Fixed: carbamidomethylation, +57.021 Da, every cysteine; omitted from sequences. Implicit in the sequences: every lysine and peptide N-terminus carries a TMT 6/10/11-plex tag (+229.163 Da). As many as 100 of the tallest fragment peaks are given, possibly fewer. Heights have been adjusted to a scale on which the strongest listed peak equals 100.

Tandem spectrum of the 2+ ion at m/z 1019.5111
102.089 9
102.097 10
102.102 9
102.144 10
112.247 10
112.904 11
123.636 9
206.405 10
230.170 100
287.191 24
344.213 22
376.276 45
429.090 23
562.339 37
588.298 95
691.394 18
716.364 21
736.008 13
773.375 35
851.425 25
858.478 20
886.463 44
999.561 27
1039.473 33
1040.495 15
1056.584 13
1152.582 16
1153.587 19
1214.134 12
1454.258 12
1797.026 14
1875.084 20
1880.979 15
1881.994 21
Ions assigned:
y1+: 376.276
y3+: 562.339
y4+: 691.394
y5+: 851.425
y7+: 1039.473
y8+: 1152.582
b1+: 287.191
b3+: 588.298
b4+: 716.364
b5+: 773.375
b6+: 886.463
b7+: 999.561
b8+: 1056.584
cleaved tag: 230.170
y8+ isotope: 1153.587
Hits:
* GWDQGLLGMCEGEK | 99%
Modified residues: only the fixed ones
Theoretical neutral mass: 2037.0065 Da
Error: +0.5 ppm
Explained intensity: 68%

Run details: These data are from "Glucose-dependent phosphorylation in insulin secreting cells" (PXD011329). The sample is from Rattus norvegicus. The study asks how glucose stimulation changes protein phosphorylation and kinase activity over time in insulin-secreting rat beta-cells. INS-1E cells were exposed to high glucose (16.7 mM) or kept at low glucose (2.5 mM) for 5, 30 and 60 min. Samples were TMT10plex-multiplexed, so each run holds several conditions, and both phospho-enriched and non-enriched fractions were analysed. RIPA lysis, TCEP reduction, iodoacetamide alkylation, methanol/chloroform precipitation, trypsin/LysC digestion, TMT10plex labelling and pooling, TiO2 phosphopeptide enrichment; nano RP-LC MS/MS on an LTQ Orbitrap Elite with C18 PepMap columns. The digest was prepared with trypsin. Acquisition instrument: LTQ Orbitrap Elite.